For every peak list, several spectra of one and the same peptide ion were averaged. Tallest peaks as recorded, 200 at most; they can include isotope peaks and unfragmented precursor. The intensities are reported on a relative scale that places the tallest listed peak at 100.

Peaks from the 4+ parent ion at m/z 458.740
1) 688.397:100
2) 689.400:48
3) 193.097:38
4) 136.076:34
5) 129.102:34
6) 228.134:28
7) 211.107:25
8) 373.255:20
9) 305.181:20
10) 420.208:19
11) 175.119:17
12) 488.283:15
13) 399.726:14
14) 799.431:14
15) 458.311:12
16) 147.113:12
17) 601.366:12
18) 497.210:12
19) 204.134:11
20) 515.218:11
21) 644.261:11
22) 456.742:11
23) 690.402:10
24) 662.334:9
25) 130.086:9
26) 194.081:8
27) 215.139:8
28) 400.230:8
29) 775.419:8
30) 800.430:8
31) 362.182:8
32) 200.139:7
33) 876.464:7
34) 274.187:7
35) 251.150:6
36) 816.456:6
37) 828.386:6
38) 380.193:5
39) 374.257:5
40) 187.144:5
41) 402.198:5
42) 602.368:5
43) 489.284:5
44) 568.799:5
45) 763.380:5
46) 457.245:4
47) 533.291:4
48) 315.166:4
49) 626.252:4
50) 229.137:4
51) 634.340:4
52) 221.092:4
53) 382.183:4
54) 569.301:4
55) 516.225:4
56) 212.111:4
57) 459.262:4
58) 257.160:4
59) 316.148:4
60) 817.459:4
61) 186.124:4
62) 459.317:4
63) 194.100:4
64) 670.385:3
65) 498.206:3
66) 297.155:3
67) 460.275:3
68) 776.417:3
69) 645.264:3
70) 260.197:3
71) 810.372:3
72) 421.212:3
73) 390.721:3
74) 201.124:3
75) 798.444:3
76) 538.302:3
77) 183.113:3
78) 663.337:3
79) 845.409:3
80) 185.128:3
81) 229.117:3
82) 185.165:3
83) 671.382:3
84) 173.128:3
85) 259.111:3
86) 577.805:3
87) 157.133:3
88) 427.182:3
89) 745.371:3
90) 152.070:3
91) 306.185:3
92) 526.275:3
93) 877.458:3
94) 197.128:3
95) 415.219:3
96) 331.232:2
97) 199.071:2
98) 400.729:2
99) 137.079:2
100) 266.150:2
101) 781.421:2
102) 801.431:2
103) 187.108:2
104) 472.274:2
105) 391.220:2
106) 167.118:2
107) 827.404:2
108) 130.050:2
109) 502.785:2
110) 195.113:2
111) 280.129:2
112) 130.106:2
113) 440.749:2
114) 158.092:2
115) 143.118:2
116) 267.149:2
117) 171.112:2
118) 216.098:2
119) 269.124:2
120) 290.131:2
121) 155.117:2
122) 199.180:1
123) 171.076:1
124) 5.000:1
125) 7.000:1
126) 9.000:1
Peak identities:
147.113,y1 +K
204.134,y2 +G
305.181,y3 +T
420.208,y4 +D
533.291,y5 +L
267.149,y5^2+
634.340,y6 +T
763.380,y7 +E
876.464,y8 +L
502.785,y9^2+ +K
538.302,y10^2+ +A
515.218,b4
644.261,b5 +E
828.386,b7 +LA
129.102,y1-H2O
130.086,y1-NH3
186.124,y2-H2O
187.108,y2-NH3
402.198,y4-H2O
745.371,y7-H2O
269.124,b2-NH3
497.210,b4-H2O
626.252,b5-H2O
810.372,b7-H2O
526.275,b9-H2O^2+
472.274,KLET internal
130.106,y1-H2O isotope
306.185,y3 isotope
421.212,y4 isotope
498.206,b4-H2O isotope
516.225,b4 isotope
645.264,b5 isotope
877.458,y8 isotope
Putative peptide: ERNDELAKLETLDTGK
Confidence: high, 99%
Other candidates: none
Calculated monoisotopic mass: 1830.9323 Da
Intensity explained: 25%
Cleavages seen: 12 of 15
Protein's organism: Escherichia coli
Order taken from the database: E1-D4

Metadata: The analysed material came from Escherichia coli. Note that fragmentation was by HCD.